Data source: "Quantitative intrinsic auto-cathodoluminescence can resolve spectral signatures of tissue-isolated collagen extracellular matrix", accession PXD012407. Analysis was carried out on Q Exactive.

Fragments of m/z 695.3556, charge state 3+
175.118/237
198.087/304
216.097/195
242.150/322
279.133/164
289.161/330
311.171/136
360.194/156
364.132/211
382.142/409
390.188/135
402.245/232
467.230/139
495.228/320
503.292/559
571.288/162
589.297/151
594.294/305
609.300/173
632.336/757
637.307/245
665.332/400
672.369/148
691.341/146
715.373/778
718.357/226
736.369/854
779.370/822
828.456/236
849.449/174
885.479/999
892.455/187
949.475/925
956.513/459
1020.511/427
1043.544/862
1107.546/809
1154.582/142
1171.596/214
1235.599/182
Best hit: FSM[Oxidation]LVAAIQSAGLM[Oxidation]ETLNR (confident, 99%)
Elemental formula: C89H150N24O29S2; Theoretical neutral mass: 2083.0442 Da; Error: +0.4 ppm; Intensity explained: 92%; Bond coverage: 16 of 18; Order not shown by the fragments: F1-M3
Interpreted peaks:
175.118/237 (y1)
198.087/304 (int(QS-H2O))
216.097/195 (int(QS))
242.150/322 (int(IQ))
279.133/164 (none)
289.161/330 (y2)
311.171/136 (none)
360.194/156 (int(M[Oxidation]LV))
364.132/211 (b3-H2O)
382.142/409 (b3)
390.188/135 (y6^2)
402.245/232 (y3)
467.230/139 (a4)
495.228/320 (b4)
503.292/559 (y4)
571.288/162 (none)
589.297/151 (none)
594.294/305 (b5)
609.300/173 (y11-H2O^2)
632.336/757 (y5)
637.307/245 (none)
665.332/400 (b6)
672.369/148 (b7-CH4SO)
691.341/146 (none)
715.373/778 (y6-CH4SO)
718.357/226 (b7-H2O)
736.369/854 (b7)
779.370/822 (y6)
828.456/236 (y7-CH4SO)
849.449/174 (b8)
885.479/999 (y8-CH4SO)
892.455/187 (y7)
949.475/925 (y8)
956.513/459 (y9-CH4SO)
1020.511/427 (y9)
1043.544/862 (y10-CH4SO)
1107.546/809 (y10)
1154.582/142 (none)
1171.596/214 (y11-CH4SO)
1235.599/182 (y11)